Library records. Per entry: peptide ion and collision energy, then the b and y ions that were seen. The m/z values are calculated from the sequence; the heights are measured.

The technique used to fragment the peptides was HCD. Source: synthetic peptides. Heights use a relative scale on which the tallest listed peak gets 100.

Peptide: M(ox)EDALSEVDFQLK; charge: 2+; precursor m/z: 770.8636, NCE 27
147.113 6 y1
260.197 9 y2
277.085 30 b2
388.255 9 y3
392.112 40 b3
463.149 54 b4
535.324 17 y4
576.233 17 b5
650.351 22 y5
663.265 4 b6
749.419 21 y6
792.308 3 b7
878.462 23 y7
891.376 2 b8
965.494 100 y8
1006.403 3 b9
1078.578 41 y9
1149.615 21 y10
1264.642 29 y11
1281.530 1 b11
1393.685 4 y12

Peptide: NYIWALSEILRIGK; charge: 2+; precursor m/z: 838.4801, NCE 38
147.113 3 y1
204.134 5 y2
278.114 86 b2
317.218 4 y3
391.198 74 b3
473.319 10 y4
514.827 1 y9 2+
577.277 10 b4
586.404 11 y5
643.385 2 y11 2+
648.314 12 b5
699.488 18 y6
761.398 2 b6
828.530 15 y7
915.562 62 y8
1028.646 59 y9
1099.683 76 y10
1285.763 100 y11
1359.742 2 b11
1398.847 17 y12

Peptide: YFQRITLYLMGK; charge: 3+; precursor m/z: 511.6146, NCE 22
147.113 2 y1
204.134 4 y2
298.153 5 b4 2+
306.165 5 y5 2+
311.139 13 b2
335.175 5 y3
354.695 4 b5 2+
362.707 2 y6 2+
405.219 13 b6 2+
448.259 13 y4
461.761 5 b7 2+
543.293 2 b8 2+
547.823 9 y9 2+
595.299 2 b4
611.322 20 y5
611.852 100 y10 2+
685.387 53 y11 2+
708.383 4 b5
724.406 13 y6
809.430 5 b6
825.454 7 y7
922.515 5 b7

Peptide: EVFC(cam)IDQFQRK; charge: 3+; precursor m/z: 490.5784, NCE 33
147.113 3 y1
229.118 8 b2
289.674 3 y4 2+
303.214 9 y2
353.703 10 y5 2+
411.217 24 y6 2+
431.272 11 y3
467.759 54 y7 2+
536.217 4 b4
547.774 100 y8 2+
578.341 20 y4
621.308 66 y9 2+
670.843 2 y10 2+
706.399 27 y5
821.426 49 y6
934.510 25 y7
1094.541 4 y8

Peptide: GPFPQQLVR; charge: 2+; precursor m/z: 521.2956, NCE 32
155.081 48 b2
175.119 6 y1
274.187 2 y2
302.150 8 b3
370.724 45 y6 2+
387.271 3 y3
444.259 5 y7 2+
515.330 10 y4
643.389 9 y5
740.441 100 y6
887.510 17 y7

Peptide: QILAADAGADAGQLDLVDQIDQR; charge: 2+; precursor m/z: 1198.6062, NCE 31
175.119 12 y1
242.150 40 b2
303.178 100 y2
355.234 25 b3
418.204 24 y3
426.271 14 b4
497.308 7 b5
531.289 12 y4
612.335 10 b6
659.347 55 y5
683.372 7 b7
740.394 4 b8
774.374 51 y6
811.431 3 b9
873.442 22 y7
926.458 3 b10
986.527 32 y8
997.495 4 b11
1054.516 2 b12
1101.553 24 y9
1182.575 2 b13
1214.638 22 y10
1342.696 6 y11
1399.718 28 y12
1470.755 26 y13
1585.782 21 y14
1656.819 8 y15
1713.840 22 y16
1784.877 13 y17
1899.904 10 y18
1970.941 5 y19

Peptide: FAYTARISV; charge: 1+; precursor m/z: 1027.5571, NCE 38
205.118 8 y2
219.113 100 b2
318.202 3 y3
382.176 61 b3
474.303 15 y4
483.224 37 b4
545.341 16 y5
554.261 11 b5
646.388 6 y6
710.362 99 b6
809.452 8 y7
823.446 13 b7
880.489 7 y8
910.478 22 b8

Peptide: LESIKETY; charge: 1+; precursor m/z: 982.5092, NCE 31
182.081 5 y1
243.134 52 b2
283.129 6 y2
330.166 100 b3
443.250 15 b4
540.266 69 y4
571.345 11 b5
653.350 9 y5
700.388 61 b6
740.383 9 y6
801.435 26 b7
869.425 3 y7

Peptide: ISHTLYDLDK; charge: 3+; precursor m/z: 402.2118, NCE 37
147.113 69 y1
201.123 39 b2
220.119 1 b4 2+
262.140 100 y2
338.182 18 b3
375.224 51 y3
439.230 24 b4
472.248 3 b8 2+
490.251 42 y4
502.756 1 y8 2+
552.314 4 b5
653.314 23 y5
715.377 1 b6
766.398 11 y6
830.404 1 b7
867.446 14 y7